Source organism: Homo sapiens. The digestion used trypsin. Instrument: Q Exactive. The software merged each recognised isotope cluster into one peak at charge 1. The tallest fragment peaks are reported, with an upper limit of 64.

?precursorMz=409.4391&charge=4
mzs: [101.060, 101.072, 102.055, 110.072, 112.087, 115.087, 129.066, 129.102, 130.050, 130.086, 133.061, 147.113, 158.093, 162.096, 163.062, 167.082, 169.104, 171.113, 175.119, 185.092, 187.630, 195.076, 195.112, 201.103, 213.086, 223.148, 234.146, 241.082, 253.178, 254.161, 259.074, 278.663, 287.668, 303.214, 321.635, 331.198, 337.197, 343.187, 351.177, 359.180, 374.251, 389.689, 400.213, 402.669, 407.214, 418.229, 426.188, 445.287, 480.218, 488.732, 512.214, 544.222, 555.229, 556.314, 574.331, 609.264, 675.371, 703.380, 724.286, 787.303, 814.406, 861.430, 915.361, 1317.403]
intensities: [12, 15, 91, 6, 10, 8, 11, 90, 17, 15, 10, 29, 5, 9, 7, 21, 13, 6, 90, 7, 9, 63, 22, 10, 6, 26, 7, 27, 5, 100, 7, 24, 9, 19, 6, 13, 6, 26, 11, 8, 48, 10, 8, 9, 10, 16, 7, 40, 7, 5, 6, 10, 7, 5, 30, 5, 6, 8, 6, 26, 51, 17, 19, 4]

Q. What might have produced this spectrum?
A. RPM[Oxidation]EEDGEEKSPSK, probability 0.99

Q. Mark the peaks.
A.
147.113,y_1
234.146,y_2
331.198,y_3
418.229,y_4
675.371,y_6
861.430,y_8
488.732,y_9++
254.161,b_2
201.103,b_3++
609.264,b_10++
129.102,y_1-H2O
130.086,y_1-NH3
480.218,y_9-NH3++
337.197,b_3-CH4SO
321.635,b_5-NH3++
102.055,immonium E
112.087,immonium R-NH3

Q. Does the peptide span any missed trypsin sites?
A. Count: 1. Location: after K10.

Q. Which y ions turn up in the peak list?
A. y1, y2, y3, y4, y6, y8 and y9.

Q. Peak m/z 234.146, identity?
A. The identity of the m/z 234.146 peak is y_2: the last 2 residues (SK), charge 1+.

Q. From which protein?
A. Interleukin enhancer-binding factor 3 (ILF3, Q12906), residues 372 to 385.